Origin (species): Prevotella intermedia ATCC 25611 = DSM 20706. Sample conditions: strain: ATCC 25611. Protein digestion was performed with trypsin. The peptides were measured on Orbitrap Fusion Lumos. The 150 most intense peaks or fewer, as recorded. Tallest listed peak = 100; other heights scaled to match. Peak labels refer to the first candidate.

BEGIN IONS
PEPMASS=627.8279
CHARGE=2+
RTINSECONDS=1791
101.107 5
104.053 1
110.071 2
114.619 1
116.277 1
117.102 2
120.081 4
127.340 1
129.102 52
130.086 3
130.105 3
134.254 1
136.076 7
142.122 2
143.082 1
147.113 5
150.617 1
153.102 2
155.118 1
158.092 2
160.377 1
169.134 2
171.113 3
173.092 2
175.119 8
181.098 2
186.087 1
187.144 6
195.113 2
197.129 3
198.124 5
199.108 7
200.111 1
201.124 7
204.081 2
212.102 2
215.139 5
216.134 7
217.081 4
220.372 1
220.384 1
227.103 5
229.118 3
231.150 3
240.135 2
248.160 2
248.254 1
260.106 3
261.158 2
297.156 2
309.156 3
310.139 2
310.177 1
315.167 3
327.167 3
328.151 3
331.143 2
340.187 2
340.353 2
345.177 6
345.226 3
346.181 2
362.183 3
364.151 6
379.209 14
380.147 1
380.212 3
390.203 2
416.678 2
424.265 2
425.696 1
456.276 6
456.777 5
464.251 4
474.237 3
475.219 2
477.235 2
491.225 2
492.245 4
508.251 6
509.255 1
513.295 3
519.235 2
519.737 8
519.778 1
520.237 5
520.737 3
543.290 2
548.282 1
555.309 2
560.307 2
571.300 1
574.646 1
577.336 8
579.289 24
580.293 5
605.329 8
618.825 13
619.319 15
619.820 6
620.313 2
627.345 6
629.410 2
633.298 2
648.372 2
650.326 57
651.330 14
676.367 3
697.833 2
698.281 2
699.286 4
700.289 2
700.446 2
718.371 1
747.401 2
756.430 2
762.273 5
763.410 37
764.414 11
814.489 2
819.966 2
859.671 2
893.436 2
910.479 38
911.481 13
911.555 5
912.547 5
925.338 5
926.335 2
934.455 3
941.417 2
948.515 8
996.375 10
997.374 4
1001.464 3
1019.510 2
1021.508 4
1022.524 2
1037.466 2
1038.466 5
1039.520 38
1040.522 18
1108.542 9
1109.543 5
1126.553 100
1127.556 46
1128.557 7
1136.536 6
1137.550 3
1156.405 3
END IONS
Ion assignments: 1126.553 (y10) | 650.326 (y6) | 1127.556 (y10 isotope) | 910.479 (y8) | 1039.520 (y9) | 763.410 (y7) | 579.289 (y5) | 1040.522 (y9 isotope) | 619.319 (precursor-NH3^2+) | 379.209 (y3) | 651.330 (y6 isotope) | 618.825 (precursor-H2O^2+) | 911.481 (y8 isotope) | 764.414 (y7 isotope) | 1108.542 (y10-H2O) | 605.329 (b5) | 175.119 (y1) | 577.336 (a5) | 216.134 (b2) | 1128.557 (y10 2nd isotope) | 199.108 (b2-NH3) | 345.177 (b3) | 364.151 (int. SEF) | 619.820 (precursor-NH3^2+ isotope) | 508.251 (y4) | 198.124 (b2-H2O) | 101.107 (a1) | 1109.543 (y10-H2O isotope) | 580.293 (y5 isotope) | 464.251 (a4) | 492.245 (b4) | 217.081 (int. SE) | 120.081 (immonium F) | 1021.508 (y9-H2O) | 327.167 (b3-H2O) | 474.237 (b4-H2O) | 328.151 (b3-NH3) | 676.367 (b6) | 362.183 (y3-NH3) | 380.212 (y3 isotope) | 475.219 (b4-NH3) | 491.225 (y4-NH3) | 158.092 (y1-NH3) | 633.298 (y6-NH3) | 390.203 (int. EFL) | 346.181 (b3 isotope) | 477.235 (int. SEFL) | 747.401 (b7) | 261.158 (int. FL) | 648.372 (a6) | 509.255 (y4 isotope) | 200.111 (b2-NH3 isotope) | 143.082 (int. AA)
Likeliest peptide: KSEFLAAEGFR (99%)
Modifications: none | Molecular formula: C57H87N15O17 | Calculated monoisotopic mass: 1253.6404 Da | Precursor mass error: +0.6 ppm | Backbone bonds with an ion: 9 of 10 | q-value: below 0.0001 | Precursor neutral mass: 1253.641 Da | Residues the ladder does not order: G9-F10